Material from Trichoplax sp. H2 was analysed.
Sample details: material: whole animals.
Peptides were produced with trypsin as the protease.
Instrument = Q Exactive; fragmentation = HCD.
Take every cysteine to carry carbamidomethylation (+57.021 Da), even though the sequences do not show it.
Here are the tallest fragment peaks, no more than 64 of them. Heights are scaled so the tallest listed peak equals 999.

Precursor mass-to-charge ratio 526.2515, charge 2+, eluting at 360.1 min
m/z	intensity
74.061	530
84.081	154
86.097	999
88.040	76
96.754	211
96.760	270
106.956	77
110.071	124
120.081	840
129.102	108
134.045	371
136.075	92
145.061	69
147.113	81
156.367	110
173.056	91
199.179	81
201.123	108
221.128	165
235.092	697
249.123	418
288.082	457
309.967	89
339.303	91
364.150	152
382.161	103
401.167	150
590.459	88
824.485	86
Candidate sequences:
#1 DGDLLGVFTD	0.99
Mods: none
Precursor error: +1.4 ppm
Bond coverage: 6 of 9
Protein match: 10 kDa heat shock protein, mitochondrial (TRIADDRAFT_37293, B3RR12)
Position in protein: 91-100
Observed mass: 1050.488 Da
Stretches of unproven order: D1-G2, L5-V7
Peaks accounted for: 134.05 y1, 235.09 y2, 382.16 y3, 173.06 b2, 288.08 b3, 401.17 b4, 364.15 y3-H2O, 88.04 a1, 145.06 a2, 221.13 int FT-CO, 249.12 int FT, 74.06 imm. T, 86.10 imm. L/I, 120.08 imm. F